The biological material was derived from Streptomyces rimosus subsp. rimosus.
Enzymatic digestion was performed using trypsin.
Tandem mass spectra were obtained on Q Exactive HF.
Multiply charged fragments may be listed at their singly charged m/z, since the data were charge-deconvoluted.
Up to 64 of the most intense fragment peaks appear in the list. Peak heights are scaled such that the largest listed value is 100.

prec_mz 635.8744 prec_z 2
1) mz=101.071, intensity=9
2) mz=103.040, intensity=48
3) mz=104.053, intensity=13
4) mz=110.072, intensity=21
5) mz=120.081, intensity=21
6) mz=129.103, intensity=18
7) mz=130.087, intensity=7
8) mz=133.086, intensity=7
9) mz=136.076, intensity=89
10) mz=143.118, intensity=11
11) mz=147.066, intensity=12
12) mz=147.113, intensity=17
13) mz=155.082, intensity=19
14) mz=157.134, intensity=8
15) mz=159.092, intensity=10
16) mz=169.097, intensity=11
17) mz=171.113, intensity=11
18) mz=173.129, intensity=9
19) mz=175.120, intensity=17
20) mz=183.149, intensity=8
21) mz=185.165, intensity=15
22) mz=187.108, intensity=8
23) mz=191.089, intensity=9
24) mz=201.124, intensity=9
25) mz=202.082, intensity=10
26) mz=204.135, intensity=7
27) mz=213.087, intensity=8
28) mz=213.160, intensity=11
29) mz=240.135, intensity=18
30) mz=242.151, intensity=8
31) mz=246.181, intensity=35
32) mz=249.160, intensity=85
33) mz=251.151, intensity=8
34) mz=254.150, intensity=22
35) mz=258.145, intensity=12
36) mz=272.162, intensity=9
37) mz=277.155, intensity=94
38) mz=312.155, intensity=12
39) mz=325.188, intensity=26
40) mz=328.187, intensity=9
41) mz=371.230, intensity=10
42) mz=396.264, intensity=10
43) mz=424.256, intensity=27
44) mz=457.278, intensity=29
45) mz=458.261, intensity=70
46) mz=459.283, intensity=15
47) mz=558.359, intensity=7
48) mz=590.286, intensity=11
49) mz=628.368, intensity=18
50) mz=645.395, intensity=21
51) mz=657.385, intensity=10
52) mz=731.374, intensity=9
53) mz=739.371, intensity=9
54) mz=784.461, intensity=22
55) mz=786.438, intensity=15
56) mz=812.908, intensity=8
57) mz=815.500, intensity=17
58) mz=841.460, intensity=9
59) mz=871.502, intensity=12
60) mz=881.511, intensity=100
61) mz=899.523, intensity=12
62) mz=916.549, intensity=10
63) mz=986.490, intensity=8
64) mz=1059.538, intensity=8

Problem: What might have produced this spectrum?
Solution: YLLPGVAVPDVK
Est. probability: 98%

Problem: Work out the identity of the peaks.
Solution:
y1-H2O: 129.103
y1-NH3: 130.087
Y immonium: 136.076
internal VA-CO: 143.118
y1: 147.113
internal PG: 155.082
internal VA: 171.113
internal PD: 213.087
y2: 246.181
a2: 249.160
internal PGV: 254.150
b2: 277.155
internal VPD: 312.155
internal PGVA: 325.188
internal PGVAV: 424.256
y4: 458.261
y6: 628.368
y8: 784.461
y9: 881.511